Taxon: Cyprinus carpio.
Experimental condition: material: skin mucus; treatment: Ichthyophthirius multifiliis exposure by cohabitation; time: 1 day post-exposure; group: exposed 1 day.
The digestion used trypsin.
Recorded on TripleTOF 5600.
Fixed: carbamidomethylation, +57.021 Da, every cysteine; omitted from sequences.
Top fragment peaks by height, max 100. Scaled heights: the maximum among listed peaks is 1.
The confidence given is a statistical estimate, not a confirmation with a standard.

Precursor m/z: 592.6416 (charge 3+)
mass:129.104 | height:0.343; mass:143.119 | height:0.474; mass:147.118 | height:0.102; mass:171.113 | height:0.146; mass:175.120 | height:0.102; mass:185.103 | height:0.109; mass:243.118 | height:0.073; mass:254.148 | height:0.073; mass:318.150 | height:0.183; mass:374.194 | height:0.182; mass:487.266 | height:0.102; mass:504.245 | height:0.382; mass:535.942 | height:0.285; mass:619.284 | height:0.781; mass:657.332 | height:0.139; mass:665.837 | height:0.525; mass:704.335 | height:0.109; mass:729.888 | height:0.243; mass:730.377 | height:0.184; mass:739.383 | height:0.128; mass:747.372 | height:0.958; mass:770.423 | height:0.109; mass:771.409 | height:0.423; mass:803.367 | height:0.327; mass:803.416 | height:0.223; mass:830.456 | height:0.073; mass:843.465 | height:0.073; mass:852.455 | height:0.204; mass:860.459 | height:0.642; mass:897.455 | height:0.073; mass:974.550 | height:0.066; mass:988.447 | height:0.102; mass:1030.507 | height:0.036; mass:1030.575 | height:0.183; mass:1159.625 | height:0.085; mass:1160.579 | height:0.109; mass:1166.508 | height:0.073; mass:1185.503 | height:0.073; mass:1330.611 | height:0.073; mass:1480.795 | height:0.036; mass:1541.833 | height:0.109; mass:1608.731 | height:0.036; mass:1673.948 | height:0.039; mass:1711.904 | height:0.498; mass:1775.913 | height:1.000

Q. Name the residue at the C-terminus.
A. Arginine, R.

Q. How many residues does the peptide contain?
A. Peptide length = 16 residues.

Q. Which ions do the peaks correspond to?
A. 175.120 y1, 504.245 y4, 619.284 y5, 747.372 y6, 374.194 y6^2, 860.459 y7, 487.266 y8^2, 1030.575 y9, 1159.625 y10, 665.837 y12^2, 729.888 y13^2, 803.416 y14^2, 535.942 y14^3, 171.113 b2, 318.150 b3, 803.367 b8, 657.332 y12-17^2, 771.409 y14-64^2, 852.455 b9-64, 143.119 a2, 1775.913 precursor

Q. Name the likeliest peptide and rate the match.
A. GIM(ox)KGNEGILKDNSQR
Reliability: very high, 99%
Close rivals: nothing close